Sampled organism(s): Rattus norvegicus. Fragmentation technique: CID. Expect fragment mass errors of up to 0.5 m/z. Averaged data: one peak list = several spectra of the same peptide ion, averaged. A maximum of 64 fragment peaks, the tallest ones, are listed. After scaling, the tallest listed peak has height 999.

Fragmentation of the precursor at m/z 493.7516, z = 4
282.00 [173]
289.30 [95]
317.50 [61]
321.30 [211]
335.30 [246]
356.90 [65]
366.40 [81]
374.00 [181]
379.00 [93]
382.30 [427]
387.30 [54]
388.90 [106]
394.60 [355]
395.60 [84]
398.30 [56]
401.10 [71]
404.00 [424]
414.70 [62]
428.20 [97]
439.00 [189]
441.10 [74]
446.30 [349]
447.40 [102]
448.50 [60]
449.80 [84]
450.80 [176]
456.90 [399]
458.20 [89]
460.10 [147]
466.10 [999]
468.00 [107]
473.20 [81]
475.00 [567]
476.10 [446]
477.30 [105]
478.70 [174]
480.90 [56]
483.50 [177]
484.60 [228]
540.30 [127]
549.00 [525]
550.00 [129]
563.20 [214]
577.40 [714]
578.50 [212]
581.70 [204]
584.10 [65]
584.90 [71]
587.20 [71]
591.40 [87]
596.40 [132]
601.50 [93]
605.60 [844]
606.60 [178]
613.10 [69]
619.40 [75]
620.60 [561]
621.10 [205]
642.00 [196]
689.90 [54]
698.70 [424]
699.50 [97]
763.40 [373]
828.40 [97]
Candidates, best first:
1. IGDTHSKDLEIWMELGK (prob. 99%)
Modifications: none; Explained intensity: 52%; Protein's organism: Rattus norvegicus
Fragment assignments: 446.30 y4, 577.40 y5, 289.30 y5 2+, 763.40 y6, 382.30 y6 2+, 439.00 y7 2+, 563.20 y14 3+, 620.60 y16 3+, 387.30 b4, 484.60 b9 2+, 549.00 b10 2+, 605.60 b11 2+, 404.00 b11 3+, 698.70 b12 2+, 466.10 b12 3+, 828.40 b14 2+, 428.20 b8 2+ or y4-H2O, 447.40 y4 isotope, 578.50 y5 isotope